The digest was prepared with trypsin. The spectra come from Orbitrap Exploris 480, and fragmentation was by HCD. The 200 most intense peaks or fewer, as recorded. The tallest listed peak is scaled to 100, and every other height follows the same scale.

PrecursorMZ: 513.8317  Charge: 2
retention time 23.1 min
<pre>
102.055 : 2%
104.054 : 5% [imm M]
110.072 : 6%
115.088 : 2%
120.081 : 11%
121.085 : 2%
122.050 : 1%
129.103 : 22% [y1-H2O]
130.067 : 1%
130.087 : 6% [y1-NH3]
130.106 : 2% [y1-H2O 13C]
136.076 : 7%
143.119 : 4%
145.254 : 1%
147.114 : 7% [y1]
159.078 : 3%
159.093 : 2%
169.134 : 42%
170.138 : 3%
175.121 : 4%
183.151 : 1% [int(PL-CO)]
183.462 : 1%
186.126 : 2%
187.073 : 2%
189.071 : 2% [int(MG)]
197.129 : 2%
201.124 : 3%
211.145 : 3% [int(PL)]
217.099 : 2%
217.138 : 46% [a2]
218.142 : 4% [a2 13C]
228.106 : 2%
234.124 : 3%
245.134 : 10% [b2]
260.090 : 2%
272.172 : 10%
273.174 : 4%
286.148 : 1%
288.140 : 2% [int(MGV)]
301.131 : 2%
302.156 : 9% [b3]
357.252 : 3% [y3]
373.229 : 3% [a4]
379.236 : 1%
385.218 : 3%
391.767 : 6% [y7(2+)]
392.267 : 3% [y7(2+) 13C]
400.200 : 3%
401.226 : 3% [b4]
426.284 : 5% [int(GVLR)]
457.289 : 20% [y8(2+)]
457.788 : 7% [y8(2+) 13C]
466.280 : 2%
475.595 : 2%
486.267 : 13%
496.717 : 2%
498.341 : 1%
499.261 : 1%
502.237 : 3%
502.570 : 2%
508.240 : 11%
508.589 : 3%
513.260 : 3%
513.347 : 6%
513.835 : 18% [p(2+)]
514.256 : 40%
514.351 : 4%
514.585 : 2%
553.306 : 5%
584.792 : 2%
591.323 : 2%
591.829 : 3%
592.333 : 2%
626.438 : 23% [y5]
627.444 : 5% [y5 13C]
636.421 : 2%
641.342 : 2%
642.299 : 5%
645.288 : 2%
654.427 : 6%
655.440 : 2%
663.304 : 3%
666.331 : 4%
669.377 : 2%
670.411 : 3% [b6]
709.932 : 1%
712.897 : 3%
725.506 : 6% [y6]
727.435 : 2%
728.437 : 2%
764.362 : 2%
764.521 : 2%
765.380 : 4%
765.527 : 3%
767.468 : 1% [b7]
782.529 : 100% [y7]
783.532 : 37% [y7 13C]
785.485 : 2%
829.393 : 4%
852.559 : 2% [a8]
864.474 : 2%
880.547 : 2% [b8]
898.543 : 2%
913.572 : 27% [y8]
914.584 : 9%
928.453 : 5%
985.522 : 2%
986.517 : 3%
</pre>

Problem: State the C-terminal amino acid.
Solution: K, that is, lysine.

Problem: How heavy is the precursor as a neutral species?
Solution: Multiplying (m/z − 1.00728) by 2 gives a neutral mass of 1025.649 Da.

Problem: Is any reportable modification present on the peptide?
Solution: No, none to report.

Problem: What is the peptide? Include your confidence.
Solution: LMGVLRPLK
Chance of being right: 99%
Next best: n/a

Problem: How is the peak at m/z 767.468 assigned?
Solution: m/z: 767.468 | Ion: b7 | Description: the first 7 residues (LMGVLRP), charge 1+

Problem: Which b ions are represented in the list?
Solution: b2, b3, b4, b6, b7 and b8.